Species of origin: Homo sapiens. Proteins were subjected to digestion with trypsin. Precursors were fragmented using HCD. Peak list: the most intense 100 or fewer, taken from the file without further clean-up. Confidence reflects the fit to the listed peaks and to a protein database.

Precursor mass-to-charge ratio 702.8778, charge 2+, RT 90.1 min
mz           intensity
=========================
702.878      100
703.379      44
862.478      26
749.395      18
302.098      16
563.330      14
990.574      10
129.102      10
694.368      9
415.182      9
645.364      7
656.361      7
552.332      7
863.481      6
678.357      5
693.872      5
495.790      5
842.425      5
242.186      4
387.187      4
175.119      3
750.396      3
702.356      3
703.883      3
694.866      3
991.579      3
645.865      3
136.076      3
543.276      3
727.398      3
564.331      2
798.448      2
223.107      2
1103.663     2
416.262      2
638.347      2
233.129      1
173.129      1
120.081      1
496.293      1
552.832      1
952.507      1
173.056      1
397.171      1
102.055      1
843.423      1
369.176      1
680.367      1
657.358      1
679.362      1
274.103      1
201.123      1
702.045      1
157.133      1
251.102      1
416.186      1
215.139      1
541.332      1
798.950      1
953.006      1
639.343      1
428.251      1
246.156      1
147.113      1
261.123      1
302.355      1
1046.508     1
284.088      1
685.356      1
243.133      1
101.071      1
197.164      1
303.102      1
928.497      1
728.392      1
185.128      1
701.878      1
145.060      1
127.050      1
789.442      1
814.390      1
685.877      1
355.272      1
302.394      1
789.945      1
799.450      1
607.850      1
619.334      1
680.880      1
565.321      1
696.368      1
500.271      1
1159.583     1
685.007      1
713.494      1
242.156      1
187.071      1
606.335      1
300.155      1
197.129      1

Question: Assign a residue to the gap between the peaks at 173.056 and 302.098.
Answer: The interval measures 129.042 and matches glutamate (E), residue mass 129.043.

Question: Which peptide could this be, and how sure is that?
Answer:
#1 N[Deamidated]GELKLADFGLAR 0.99

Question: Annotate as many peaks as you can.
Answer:
- y1, 175.119
- y2, 246.156
- y4, 416.262
- y5, 563.330
- y6, 678.357
- y7, 749.395
- y8, 862.478
- y9, 990.574
- y9²⁺, 495.790
- y10, 1103.663
- y10²⁺, 552.332
- y12²⁺, 645.364
- b2, 173.056
- b3, 302.098
- b4, 415.182
- b5, 543.276
- b6, 656.361
- b7, 727.398
- b8, 842.425
- b10, 1046.508
- y11-H2O²⁺, 607.850
- b3-H2O, 284.088
- b4-H2O, 397.171
- b6-H2O, 638.347
- a2, 145.060
- a3, 274.103
- a4, 387.187
- p-H2O²⁺, 693.872
- p-NH3²⁺, 694.368
- p²⁺, 702.878
- internal LA-CO, 157.133
- internal LA, 185.128
- internal GE, 187.071
- internal EL-CO, 215.139
- internal LK, 242.186
- internal EL, 243.133
- internal GEL, 300.155
- internal LKL, 355.272
- internal GELK, 428.251
- imm(E), 102.055
- imm(F), 120.081
- b3 M+1, 303.102
- b4 M+1, 416.186
- y9²⁺ M+1, 496.293
- y10²⁺ M+1, 552.832
- y5 M+1, 564.331
- y12²⁺ M+1, 645.865
- y6 M+1, 679.362
- p-NH3²⁺ M+1, 694.866
- p²⁺ M+1, 703.379
- p²⁺ M+2, 703.883
- y7 M+1, 750.396
- b8 M+1, 843.423
- y8 M+1, 863.481
- y9 M+1, 991.579

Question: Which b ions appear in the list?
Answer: b2, b3, b4, b5, b6, b7, b8 and b10.

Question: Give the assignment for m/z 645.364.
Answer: The ion observed at m/z 645.364 is y12²⁺. It represents the last 12 residues (GELKLADFGLAR), charge 2+.